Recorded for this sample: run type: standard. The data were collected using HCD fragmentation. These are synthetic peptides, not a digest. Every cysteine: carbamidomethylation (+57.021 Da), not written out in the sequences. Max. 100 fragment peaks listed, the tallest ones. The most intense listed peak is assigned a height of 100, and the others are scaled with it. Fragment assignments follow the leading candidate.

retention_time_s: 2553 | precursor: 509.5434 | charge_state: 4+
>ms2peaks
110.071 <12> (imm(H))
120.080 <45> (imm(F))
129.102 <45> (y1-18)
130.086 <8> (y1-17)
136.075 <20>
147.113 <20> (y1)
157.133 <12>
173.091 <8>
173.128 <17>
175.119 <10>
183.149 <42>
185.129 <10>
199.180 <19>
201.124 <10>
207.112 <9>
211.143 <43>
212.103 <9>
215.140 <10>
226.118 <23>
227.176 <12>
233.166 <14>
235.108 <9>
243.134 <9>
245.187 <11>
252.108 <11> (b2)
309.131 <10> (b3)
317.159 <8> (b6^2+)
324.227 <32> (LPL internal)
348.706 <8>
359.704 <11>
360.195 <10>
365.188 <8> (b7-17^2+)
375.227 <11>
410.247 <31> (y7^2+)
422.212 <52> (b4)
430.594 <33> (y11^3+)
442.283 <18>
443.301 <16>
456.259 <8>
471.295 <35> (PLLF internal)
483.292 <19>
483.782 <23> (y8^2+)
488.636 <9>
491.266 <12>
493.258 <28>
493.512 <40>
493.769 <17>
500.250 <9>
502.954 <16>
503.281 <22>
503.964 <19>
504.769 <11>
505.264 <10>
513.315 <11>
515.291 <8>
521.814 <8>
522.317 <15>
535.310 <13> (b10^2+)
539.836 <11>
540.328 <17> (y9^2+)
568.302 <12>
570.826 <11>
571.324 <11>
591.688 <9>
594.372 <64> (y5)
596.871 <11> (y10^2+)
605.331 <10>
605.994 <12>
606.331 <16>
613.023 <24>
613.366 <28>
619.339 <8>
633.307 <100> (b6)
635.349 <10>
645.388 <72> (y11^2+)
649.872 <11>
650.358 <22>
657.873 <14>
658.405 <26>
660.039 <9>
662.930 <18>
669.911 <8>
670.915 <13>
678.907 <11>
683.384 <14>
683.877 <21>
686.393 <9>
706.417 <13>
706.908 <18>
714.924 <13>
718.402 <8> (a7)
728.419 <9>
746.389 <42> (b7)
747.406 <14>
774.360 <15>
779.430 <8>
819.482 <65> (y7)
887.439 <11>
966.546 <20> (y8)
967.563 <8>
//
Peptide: NHGLPNLPLLFPQPPRPK
Probability correct: 0.99
Modifications: none | Molecular formula: C96H151N27O22 | Monoisotopic mass: 2034.1527 Da | Precursor error: -4.0 ppm | Intensity explained: 42% | Neutral mass: 2034.144 Da | Order taken from the database: N1-H2, P5-N6, P12-Q13, P14-P17